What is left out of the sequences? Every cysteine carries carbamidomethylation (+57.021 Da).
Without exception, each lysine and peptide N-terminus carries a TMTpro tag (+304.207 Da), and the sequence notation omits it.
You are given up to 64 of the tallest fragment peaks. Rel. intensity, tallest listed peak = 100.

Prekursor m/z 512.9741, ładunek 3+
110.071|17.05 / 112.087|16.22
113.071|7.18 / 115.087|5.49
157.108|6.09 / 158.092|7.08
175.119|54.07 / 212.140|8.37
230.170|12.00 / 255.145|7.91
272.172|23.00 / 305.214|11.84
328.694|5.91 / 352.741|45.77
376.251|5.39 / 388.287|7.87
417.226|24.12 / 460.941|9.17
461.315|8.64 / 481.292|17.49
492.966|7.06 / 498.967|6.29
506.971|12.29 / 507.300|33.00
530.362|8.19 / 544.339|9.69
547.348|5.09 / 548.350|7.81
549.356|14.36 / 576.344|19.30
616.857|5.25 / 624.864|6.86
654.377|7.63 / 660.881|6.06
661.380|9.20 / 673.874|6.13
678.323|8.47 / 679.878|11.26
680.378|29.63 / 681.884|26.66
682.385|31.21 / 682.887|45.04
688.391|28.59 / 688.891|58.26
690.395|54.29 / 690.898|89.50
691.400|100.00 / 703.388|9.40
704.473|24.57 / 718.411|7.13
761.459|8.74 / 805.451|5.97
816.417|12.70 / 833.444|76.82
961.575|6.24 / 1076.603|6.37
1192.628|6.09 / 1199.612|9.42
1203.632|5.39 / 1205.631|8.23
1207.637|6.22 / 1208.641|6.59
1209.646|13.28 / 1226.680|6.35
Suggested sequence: RDAADKPR, 0.99
Elemental formula: C53[13C]14H115N17[15N]4O19
Monoisotopic mass: 1535.9029 Da
Precursor error: -1.6 ppm
Matched intensity: 38%
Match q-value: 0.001
Measured neutral mass: 1535.900 Da
Order not fixed by the main ion series: none
Peak assignments: [(833.444, "b5"), (175.119, "y1"), (352.741, "y3(2+)"), (507.300, "prec-NH3(3+)"), (704.473, "y3"), (417.226, "b5(2+)"), (272.172, "y2"), (576.344, "b2"), (481.292, "y6(2+)"), (112.087, "immonium R-NH3"), (816.417, "b5-NH3"), (506.971, "prec-H2O(3+)"), (305.214, "tag ion"), (461.315, "b1"), (255.145, "y2-NH3"), (548.350, "a2"), (718.411, "b4"), (158.092, "y1-NH3"), (624.864, "b6-NH3(2+)"), (1076.603, "y7"), (961.575, "y6"), (157.108, "y1-H2O"), (805.451, "a5")]

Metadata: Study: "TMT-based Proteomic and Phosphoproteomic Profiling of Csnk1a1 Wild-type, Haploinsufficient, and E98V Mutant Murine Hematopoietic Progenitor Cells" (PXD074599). Origin (species): Mus musculus. Protein cleavage by trypsin. Instrument used: Orbitrap Exploris 480. Fragmentation used: HCD.